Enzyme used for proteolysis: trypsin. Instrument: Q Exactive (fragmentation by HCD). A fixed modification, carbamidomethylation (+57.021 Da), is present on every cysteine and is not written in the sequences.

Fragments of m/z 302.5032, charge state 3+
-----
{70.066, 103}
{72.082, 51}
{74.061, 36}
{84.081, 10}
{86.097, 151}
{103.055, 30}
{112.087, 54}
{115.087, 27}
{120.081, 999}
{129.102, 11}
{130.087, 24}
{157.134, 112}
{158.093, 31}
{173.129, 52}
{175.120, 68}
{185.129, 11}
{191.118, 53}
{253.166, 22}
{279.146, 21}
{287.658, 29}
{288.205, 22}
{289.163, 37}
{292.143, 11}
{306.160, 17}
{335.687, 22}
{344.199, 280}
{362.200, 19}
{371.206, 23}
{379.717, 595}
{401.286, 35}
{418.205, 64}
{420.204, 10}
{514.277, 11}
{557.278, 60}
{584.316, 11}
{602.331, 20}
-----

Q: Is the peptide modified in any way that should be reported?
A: No, none.

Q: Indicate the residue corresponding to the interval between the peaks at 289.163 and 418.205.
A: Gap: 129.042 | Match: glutamate (E) | Residue mass: 129.043

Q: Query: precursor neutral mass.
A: With 1.00728 as the proton mass, (m/z − 1.00728) × 3 = 904.488 Da.

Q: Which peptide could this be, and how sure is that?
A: FAIREGGR, 99%

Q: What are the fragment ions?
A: 86.097: L/I immonium | 112.087: R-NH3 immonium | 120.081: F immonium | 157.134: internal AI-CO | 158.093: y_1-NH3 | 175.120: y_1 | 185.129: internal AI | 191.118: a_2 | 279.146: y_5-NH3(2+) | 287.658: y_5(2+) | 289.163: y_3 | 335.687: y_6-NH3(2+) | 344.199: y_6(2+) | 371.206: y_7-NH3(2+) | 379.717: y_7(2+) | 418.205: y_4 | 557.278: y_5-NH3

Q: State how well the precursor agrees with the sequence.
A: The theoretical value, m/z 302.5032, yields a relative error of -0.1 ppm.

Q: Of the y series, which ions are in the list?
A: y1, y3, y4, y5, y6 and y7.

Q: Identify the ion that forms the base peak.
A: The ion observed at m/z 120.081 is F immonium. It represents the immonium ion of phenylalanine.